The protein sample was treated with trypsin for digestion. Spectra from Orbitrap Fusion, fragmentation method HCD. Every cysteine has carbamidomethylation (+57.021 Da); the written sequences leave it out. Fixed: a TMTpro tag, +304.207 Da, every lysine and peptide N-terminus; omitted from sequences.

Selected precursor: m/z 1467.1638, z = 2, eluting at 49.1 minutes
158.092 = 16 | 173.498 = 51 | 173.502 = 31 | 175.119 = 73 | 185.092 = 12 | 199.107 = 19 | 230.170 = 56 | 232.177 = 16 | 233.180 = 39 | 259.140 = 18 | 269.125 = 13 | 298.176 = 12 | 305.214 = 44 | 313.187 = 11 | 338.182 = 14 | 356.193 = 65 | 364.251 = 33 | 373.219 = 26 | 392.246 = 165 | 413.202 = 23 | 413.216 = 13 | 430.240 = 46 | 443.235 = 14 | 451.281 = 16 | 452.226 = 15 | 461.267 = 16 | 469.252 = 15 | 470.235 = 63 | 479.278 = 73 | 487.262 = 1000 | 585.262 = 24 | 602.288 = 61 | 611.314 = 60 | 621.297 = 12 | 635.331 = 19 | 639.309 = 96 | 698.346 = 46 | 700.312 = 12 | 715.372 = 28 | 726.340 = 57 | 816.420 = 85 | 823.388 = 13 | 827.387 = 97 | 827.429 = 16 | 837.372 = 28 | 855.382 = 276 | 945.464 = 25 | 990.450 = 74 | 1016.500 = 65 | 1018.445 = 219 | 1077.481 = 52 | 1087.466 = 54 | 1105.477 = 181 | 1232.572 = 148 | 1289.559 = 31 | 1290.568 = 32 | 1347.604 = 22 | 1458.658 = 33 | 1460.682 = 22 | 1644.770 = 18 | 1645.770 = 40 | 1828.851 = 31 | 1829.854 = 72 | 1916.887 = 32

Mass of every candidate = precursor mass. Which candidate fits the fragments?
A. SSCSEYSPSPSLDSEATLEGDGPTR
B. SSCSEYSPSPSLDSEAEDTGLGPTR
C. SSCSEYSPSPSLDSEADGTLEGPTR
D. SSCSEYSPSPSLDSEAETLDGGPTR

D
Matches (b and y ions) = 19 for A, 19 for B, 18 for C and 22 for D.

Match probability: 99%
Fragment matches: y1-17 at 158.092, y1 at 175.119, SP internal at 185.092, PT internal at 199.107, y2-17 at 259.140, PSL internal at 298.176, cleaved tag at 305.214, y3-17 at 356.193, a1 at 364.251, y3 at 373.219, b1 at 392.246, PSLD internal at 413.202, y4-17 at 413.216, y4 at 430.240, a2 at 451.281, b2-18 at 461.267, y5-18 at 469.252, y5-17 at 470.235, b2 at 479.278, y5 at 487.262, y6-17 at 585.262, y6 at 602.288, a3 at 611.314, b3-18 at 621.297, b3 at 639.309, y7-17 at 698.346, y7 at 715.372, b4 at 726.340, y8 at 816.420, a5 at 827.387, b5-18 at 837.372, b5 at 855.382, y9 at 945.464, a6 at 990.450, y10 at 1016.500, b6 at 1018.445, a7 at 1077.481, b7-18 at 1087.466, b7 at 1105.477, y12 at 1232.572, b9 at 1289.559, b9 isotope at 1290.568, y13 at 1347.604, parent-17^2+ at 1458.658, y14 at 1460.682, y16 at 1644.770, y18 at 1828.851